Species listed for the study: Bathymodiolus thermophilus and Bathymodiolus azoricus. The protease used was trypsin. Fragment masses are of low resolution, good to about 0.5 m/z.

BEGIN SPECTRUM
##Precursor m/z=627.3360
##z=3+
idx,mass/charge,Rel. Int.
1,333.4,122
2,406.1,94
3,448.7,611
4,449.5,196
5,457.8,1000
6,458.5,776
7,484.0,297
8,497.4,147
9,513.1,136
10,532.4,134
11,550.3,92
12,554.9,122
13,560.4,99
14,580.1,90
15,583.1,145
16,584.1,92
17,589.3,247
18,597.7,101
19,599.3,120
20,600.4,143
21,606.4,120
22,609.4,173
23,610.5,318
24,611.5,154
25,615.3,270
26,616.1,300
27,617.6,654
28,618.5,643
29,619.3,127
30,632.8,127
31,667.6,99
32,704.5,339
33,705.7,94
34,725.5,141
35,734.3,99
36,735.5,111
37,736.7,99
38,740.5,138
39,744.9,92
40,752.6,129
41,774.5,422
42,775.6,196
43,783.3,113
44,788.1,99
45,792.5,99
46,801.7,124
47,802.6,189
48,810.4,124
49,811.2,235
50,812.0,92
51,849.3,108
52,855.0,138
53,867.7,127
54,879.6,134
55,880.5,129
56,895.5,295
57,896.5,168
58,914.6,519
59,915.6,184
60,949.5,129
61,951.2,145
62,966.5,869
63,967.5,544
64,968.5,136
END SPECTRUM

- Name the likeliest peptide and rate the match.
  LPAAGAEDIGAPLSGNIWK (near certain)

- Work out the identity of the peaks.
    333.4 y2
  448.7 b10^2+
  457.8 y8^2+
  484.0 b11^2+
  532.4 b12^2+
  560.4 y4
  600.4 y5-NH3
  610.5 b7
  611.5 b7 iso1
  617.6 y5
  704.5 y6
  705.7 y6 iso1
  725.5 b8
  774.5 b17^2+
  867.7 b18^2+
  895.5 b10
  914.6 y8
  915.6 y8 iso1
  966.5 b11
  967.5 b11 iso1

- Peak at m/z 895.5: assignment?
  Ion b10 is the peak at m/z 895.5: the first 10 residues (LPAAGAEDIG), charge 1+.

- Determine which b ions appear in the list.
  b7, b8, b10, b11, b12, b17 and b18.

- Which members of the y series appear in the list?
  y2, y4, y5, y6 and y8.